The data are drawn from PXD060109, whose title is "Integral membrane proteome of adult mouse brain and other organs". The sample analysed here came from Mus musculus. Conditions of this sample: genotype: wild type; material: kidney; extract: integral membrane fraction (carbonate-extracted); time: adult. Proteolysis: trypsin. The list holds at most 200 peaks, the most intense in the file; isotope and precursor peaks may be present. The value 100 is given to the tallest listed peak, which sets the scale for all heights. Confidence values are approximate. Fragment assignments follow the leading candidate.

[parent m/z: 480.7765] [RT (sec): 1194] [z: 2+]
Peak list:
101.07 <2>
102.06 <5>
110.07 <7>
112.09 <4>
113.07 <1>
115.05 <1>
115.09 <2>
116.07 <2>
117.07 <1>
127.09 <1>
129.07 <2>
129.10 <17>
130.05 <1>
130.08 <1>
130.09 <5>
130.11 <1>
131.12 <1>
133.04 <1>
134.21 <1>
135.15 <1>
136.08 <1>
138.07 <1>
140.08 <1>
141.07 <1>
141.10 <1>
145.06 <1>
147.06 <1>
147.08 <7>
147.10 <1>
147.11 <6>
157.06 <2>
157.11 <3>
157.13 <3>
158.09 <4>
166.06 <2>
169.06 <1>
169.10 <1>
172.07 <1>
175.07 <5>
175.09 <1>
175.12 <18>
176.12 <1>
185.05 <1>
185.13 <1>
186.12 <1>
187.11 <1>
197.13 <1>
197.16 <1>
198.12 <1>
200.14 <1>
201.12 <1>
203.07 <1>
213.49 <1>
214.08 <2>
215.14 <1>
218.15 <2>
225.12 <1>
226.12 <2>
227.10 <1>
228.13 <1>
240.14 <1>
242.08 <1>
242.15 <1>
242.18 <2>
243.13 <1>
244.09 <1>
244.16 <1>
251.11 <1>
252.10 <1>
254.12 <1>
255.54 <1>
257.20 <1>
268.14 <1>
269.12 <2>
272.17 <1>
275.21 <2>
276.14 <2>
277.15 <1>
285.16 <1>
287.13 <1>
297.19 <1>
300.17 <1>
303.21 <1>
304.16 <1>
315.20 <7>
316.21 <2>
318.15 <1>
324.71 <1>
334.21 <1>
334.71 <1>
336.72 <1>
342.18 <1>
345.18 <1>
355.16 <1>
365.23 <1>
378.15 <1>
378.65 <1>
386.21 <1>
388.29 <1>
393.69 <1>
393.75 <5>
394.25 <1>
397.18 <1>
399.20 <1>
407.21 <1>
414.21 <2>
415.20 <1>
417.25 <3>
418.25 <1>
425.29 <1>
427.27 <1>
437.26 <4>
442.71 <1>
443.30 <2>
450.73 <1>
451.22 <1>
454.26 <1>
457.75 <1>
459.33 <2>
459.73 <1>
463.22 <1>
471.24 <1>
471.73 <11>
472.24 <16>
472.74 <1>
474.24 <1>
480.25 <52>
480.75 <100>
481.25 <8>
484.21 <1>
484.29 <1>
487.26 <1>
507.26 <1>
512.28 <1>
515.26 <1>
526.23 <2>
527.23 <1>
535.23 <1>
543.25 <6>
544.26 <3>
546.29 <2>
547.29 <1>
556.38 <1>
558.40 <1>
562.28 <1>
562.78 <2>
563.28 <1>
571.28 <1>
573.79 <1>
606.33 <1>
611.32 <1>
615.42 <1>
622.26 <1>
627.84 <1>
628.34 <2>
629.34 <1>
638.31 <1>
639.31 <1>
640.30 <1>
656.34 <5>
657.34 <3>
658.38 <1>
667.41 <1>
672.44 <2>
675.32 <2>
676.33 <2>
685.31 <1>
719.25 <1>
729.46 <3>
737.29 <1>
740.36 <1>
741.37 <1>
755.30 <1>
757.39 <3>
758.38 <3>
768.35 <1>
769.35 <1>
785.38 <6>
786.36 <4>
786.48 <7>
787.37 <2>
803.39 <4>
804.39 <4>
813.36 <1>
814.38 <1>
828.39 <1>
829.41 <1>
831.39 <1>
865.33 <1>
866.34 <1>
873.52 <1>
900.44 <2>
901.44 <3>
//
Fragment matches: 129.10 = y1-H2O, 147.08 = a2, 786.48 = y9, 147.11 = y1, 130.09 = y1-NH3, 175.07 = b2, 393.75 = y9^2, 437.26 = y10^2, 729.46 = y8, 672.44 = y7, 275.21 = y2, 459.33 = y4, 214.08 = b3-H2O, 157.06 = b2-H2O, 365.23 = y8^2, 615.42 = y6, 394.25 = y9^2 isotope, 873.52 = y10, 388.29 = y3, 484.21 = b7-H2O, 336.72 = y7^2, 172.07 = GGG internal, 558.40 = y5, 228.13 = GVA internal, 257.20 = y2-H2O
Peptide call: SSGGGGVALKK, high
Formula: C40H73N13O14 | Calculated monoisotopic mass: 959.5400 Da | Precursor mass error: -1.6 ppm | Explained intensity: 16% | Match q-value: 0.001 | Taxon: Mus musculus | Neutral mass: 959.538 Da | Termini: one end was not made by the enzyme